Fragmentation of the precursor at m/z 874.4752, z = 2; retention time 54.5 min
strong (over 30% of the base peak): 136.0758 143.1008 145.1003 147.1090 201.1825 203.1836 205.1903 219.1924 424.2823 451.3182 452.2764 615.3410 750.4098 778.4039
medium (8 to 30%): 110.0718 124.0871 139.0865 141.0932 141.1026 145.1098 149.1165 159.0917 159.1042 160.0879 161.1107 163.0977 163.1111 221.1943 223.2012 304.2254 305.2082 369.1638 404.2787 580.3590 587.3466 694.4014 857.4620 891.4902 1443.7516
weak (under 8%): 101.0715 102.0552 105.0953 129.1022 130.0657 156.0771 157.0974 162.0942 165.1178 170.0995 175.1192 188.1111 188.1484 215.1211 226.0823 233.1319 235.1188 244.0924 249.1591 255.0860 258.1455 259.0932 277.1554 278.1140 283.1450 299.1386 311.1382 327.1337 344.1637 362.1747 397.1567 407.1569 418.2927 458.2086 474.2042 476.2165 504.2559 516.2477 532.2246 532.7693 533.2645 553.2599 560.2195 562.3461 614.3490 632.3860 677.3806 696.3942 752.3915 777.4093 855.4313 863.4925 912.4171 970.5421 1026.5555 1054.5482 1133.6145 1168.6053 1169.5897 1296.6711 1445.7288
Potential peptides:
#1 [+304.2054]-FYYIYNEK[+304.2054] | 99%
Formula: C71[13C]14H122N16[15N]2O21
Precursor error: -4.8 ppm
Intensity explained: 38%
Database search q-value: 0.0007
From protein: Complement C3 (C3, P01024)
Position in protein: 242-249
Protein's organism: Homo sapiens
Neutral mass: 1746.936 Da
Stretches of unproven order: none
Peak annotations: 102.0552 immonium E | 136.0758 immonium Y | 407.1569 int(YNE) | 424.2823 a1 | 451.3182 y1 | 452.2764 b1 | 562.3461 y2-H2O | 580.3590 y2 | 587.3466 a2 | 615.3410 b2 | 677.3806 y3-NH3 | 694.4014 y3 | 750.4098 a3 | 778.4039 b3 | 857.4620 y4 | 863.4925 a4 | 891.4902 b4 | 970.5421 y5 | 1026.5555 a5 | 1054.5482 b5 | 1133.6145 y6 | 1168.6053 b6 | 1296.6711 y7

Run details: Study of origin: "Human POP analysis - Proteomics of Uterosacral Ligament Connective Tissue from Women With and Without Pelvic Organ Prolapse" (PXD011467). The material is from Homo sapiens. Conditions of this sample: material: uterosacral ligament connective tissue. The proteins were cleaved with trypsin. Mass spectrometer: Q Exactive.